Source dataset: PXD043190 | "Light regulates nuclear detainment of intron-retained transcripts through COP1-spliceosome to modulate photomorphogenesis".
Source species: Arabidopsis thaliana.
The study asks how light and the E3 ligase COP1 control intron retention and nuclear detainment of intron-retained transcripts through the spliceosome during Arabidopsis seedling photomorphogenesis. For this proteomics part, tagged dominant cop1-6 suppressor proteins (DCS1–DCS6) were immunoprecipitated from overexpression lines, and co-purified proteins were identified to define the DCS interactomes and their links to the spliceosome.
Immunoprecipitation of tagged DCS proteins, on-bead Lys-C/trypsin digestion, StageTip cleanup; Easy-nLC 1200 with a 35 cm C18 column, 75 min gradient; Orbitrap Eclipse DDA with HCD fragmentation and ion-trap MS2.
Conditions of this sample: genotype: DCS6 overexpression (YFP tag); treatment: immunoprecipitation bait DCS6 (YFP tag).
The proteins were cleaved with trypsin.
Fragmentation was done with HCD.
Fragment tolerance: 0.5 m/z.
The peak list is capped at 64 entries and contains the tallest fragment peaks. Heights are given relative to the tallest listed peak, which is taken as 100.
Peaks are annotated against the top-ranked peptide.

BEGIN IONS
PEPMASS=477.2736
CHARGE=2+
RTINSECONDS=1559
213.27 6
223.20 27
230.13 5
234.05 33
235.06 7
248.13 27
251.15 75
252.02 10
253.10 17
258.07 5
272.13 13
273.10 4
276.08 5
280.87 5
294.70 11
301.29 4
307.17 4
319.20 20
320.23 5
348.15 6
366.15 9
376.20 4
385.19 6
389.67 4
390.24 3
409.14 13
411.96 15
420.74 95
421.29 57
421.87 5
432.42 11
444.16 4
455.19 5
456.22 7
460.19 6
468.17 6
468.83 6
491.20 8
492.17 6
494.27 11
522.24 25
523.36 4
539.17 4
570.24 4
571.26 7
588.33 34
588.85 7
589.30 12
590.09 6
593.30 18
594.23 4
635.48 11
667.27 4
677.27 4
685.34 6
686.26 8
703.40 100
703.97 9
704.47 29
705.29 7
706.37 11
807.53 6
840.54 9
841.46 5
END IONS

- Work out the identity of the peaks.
  y2 = 248.13, y3 = 319.20, y4 = 432.42, y6 = 588.33, y6++ = 294.70, y7 = 703.40, y8 = 840.54, y8++ = 420.74, b2 = 251.15, b3 = 366.15, b5 = 522.24, b6 = 635.48, b7 = 706.37, b8 = 807.53, y2-H2O = 230.13, y7-H2O = 685.34, b3-H2O = 348.15, a2 = 223.20, a5 = 494.27, b5 isotope = 523.36, y8 isotope = 841.46

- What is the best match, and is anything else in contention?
  LHDGVLATK (confidence 99%)

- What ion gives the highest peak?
  It is y7 at m/z 703.40: the last 7 residues (DGVLATK), charge 1+.

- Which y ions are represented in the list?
  y2, y3, y4, y6, y7 and y8.

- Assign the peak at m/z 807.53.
  You are looking at b8 at m/z 807.53, which corresponds to the first 8 residues (LHDGVLAT), charge 1+.